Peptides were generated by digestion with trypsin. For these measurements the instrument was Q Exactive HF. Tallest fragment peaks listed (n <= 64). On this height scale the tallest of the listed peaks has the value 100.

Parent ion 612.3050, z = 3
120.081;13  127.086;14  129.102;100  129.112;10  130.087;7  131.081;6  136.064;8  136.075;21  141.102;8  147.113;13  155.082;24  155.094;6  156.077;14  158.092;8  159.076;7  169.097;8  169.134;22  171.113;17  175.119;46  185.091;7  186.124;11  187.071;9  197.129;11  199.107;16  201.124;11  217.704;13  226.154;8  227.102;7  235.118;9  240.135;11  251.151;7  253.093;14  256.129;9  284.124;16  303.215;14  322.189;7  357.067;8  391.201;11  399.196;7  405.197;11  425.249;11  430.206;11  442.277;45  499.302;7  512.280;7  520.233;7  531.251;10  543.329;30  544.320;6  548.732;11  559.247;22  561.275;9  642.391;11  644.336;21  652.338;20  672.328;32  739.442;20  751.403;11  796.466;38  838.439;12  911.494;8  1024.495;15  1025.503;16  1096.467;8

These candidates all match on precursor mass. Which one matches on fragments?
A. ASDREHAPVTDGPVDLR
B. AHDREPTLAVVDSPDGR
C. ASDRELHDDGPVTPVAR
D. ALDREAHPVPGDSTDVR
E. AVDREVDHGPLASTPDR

It is C, ASDRELHDDGPVTPVAR. b and y ions matched: 4 for A, 2 for B, 15 for C, 1 for D and 2 for E.

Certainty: 99%
Explained peaks: 175.119 y1 +R; 442.277 y4 +PVA; 543.329 y5 +T; 642.391 y6 +V; 739.442 y7 +P; 796.466 y8 +G; 911.494 y9 +D; 159.076 b2 +AS; 430.206 b4 +DR; 559.247 b5 +E; 672.328 b6 +L; 405.197 b7++ +H; 520.233 b9++ +DD; 1096.467 b10 +G; 548.732 b10++; 158.092 y1-NH3; 425.249 y4-NH3; 131.081 a2; 531.251 a5; 644.336 a6; 129.112 imm R